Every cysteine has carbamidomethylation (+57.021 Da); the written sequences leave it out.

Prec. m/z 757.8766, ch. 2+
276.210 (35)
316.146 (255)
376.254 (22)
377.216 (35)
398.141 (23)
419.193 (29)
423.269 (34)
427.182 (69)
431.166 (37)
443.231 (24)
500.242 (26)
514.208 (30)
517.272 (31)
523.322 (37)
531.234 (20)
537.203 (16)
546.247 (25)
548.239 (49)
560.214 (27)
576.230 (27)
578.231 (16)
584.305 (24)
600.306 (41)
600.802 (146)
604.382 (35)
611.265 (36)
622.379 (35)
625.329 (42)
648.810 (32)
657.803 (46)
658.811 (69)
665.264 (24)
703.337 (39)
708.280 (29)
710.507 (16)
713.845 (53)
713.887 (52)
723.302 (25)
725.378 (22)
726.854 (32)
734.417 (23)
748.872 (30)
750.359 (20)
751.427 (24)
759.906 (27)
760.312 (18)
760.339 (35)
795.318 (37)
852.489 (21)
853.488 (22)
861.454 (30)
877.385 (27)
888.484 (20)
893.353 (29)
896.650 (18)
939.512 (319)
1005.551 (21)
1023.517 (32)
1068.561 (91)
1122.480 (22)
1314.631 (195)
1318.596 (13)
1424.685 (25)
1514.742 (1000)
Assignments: b3 = 316.146 | y3 = 376.254 | FTK internal = 377.216 | y4 = 523.322 | a5 = 548.239 | b5 = 576.230 | y10 2+ = 600.306 | y5-H2O = 604.382 | y11-H2O 2+ = 648.810 | y11 2+ = 657.803 | y6-NH3 = 734.417 | precursor-H2O 2+ = 748.872 | y6 = 751.427 | y7 = 852.489 | y7 13C = 853.488 | b8 = 893.353 | y8 = 939.512 | y9 = 1068.561 | y11 = 1314.631 | precursor = 1514.742
Candidate sequences:
1) TVDMESTEVFTKK: 0.99
Mods: none; Elemental formula: C65H107N15O24S; Monoisotopic mass: 1513.7334 Da; Precursor mass error: +3.5 ppm; Backbone bonds with an ion: 9 of 12; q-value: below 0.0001; Protein: Alpha-S2-casein (CSN1S2, P02663); Location: 153-165; Residues whose order the peaks leave open: T1-V2, T11-K13

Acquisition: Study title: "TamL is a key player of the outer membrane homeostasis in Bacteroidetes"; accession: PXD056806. Sample organism: Flavobacterium johnsoniae. Sample details: medium: CYE medium. The proteins underwent trypsin digestion. Mass spectrometer: timsTOF Pro.